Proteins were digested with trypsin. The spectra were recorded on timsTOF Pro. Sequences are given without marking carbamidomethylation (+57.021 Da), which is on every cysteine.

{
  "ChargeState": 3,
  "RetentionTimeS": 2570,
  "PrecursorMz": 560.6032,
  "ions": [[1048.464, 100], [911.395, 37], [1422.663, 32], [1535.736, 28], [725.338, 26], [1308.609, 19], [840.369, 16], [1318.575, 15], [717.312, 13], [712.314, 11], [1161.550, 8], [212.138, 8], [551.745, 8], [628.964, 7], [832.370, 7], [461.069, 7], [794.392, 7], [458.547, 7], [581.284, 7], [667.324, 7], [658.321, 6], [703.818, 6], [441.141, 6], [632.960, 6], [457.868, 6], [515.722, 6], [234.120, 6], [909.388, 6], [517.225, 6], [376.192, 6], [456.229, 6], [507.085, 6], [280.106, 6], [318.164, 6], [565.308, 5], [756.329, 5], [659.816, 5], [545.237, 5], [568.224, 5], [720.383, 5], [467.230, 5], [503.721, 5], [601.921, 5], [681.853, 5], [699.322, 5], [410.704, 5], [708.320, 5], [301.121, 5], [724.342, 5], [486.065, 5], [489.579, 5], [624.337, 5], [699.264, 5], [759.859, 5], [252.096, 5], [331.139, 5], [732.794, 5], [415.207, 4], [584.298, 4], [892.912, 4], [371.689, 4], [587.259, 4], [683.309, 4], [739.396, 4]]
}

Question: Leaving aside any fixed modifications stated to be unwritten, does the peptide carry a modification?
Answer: No, there is none to report.

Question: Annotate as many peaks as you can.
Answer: 565.31 y4 | 725.34 y5 +C | 840.37 y6 +D | 911.40 y7 +A | 1048.46 y8 +H | 1161.55 y9 +L | 581.28 y9++ | 1308.61 y10 +F | 1422.66 y11 +N | 1535.74 y12 +I | 708.32 y5-NH3 | 515.72 y8-H2O++ | 759.86 y12-NH3++ | 376.19 b7-H2O++

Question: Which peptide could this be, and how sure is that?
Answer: GSINFLHADCDKFR, 0.99

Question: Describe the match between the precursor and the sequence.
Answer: Error -0.5 ppm vs. calculated m/z 560.6035.

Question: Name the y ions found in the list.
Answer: y4, y5, y6, y7, y8, y9, y10, y11 and y12.